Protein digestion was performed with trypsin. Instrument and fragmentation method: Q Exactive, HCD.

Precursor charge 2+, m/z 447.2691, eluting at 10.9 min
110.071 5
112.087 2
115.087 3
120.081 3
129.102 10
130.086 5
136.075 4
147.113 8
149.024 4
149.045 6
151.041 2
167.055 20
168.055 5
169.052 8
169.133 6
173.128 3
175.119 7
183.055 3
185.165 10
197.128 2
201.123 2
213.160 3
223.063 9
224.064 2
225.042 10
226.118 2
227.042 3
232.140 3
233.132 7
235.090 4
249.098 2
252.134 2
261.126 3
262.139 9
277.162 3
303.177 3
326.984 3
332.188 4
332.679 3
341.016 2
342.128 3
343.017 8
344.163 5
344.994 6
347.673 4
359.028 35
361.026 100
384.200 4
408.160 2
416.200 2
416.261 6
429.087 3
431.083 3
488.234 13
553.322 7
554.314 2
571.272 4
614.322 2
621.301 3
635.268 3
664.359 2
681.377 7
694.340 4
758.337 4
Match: VIQHIAGR, probability 85%
Mods: none
Molecular formula: C39H68N14O10
Mass error: -0.7 ppm
Precursor neutral mass: 892.524 Da
Order taken from the database: V1-I2
Matched peaks:
110.071 5 immonium H
112.087 2 immonium R-NH3
115.087 3 unassigned
120.081 3 unassigned
129.102 10 unassigned
130.086 5 unassigned
136.075 4 unassigned
147.113 8 unassigned
149.024 4 unassigned
149.045 6 unassigned
151.041 2 unassigned
167.055 20 unassigned
168.055 5 unassigned
169.052 8 unassigned
169.133 6 unassigned
173.128 3 unassigned
175.119 7 y1
183.055 3 unassigned
185.165 10 a2
197.128 2 unassigned
201.123 2 unassigned
213.160 3 b2
223.063 9 unassigned
224.064 2 unassigned
225.042 10 unassigned
226.118 2 unassigned
227.042 3 unassigned
232.140 3 y2
233.132 7 unassigned
235.090 4 unassigned
249.098 2 unassigned
252.134 2 unassigned
261.126 3 unassigned
262.139 9 unassigned
277.162 3 y5++
303.177 3 y3
326.984 3 unassigned
332.188 4 unassigned
332.679 3 y6-NH3++
341.016 2 unassigned
342.128 3 unassigned
343.017 8 unassigned
344.163 5 unassigned
344.994 6 unassigned
347.673 4 unassigned
359.028 35 unassigned
361.026 100 unassigned
384.200 4 unassigned
408.160 2 unassigned
416.200 2 unassigned
416.261 6 y4
429.087 3 unassigned
431.083 3 unassigned
488.234 13 unassigned
553.322 7 y5
554.314 2 unassigned
571.272 4 unassigned
614.322 2 unassigned
621.301 3 unassigned
635.268 3 unassigned
664.359 2 unassigned
681.377 7 y6
694.340 4 unassigned
758.337 4 unassigned